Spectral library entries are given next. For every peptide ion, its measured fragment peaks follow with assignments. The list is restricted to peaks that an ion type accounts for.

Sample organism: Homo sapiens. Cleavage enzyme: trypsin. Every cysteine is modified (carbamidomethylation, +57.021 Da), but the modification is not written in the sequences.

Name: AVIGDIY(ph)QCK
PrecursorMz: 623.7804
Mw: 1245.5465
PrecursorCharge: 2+
mz_values: [270.179, 456.245, 538.725, 678.242, 791.317, 906.339, 963.367, 1076.448]
intensity_values: [12, 14, 30, 8, 31, 6, 100, 33]
annotation: ["int(VIG)", "b5", "y8 2+", "y4", "y5", "y6", "y7", "y8"]
ID confidence: 0.99